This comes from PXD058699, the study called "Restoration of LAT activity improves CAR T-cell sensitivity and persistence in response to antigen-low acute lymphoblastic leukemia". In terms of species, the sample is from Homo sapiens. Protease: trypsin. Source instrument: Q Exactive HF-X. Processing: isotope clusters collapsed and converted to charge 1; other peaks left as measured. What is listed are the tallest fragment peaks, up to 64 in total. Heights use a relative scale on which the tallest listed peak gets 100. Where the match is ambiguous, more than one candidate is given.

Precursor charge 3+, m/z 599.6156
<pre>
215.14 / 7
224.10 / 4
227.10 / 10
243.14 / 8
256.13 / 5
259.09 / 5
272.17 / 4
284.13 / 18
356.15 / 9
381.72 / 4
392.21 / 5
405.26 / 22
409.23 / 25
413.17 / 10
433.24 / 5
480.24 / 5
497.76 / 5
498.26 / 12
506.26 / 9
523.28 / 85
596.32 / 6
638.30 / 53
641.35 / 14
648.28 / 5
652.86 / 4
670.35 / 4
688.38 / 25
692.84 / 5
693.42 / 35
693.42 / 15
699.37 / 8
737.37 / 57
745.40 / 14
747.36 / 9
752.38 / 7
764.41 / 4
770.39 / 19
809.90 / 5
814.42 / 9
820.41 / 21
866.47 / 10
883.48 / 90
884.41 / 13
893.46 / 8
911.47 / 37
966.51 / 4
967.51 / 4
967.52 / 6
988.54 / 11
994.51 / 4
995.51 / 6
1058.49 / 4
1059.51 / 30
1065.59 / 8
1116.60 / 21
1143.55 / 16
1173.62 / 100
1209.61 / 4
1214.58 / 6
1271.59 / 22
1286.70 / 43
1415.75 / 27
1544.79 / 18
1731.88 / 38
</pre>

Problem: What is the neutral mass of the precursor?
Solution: It comes to 1795.825 Da, via (m/z − 1.00728) × 3.

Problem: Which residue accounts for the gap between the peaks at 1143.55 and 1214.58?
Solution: Gap: 71.03 | Match: alanine (A) | Residue mass: 71.04

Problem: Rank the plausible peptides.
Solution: GPEELGAGPES[+79.9663]PPRAPR (confidence 0.99)

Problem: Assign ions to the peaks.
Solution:
mz,ion
256.13,a3
272.17,y2
284.13,b3
356.15,PEE internal
381.72,y7-H3PO4++
413.17,b4
523.28,y10-H3PO4++
692.84,y13++
693.42,y6
988.54,y9-H3PO4
1116.60,y11-H3PO4
1143.55,y10
1173.62,y12-H3PO4
1214.58,y11
1271.59,y12
1286.70,y13-H3PO4
1415.75,y14-H3PO4
1544.79,y15-H3PO4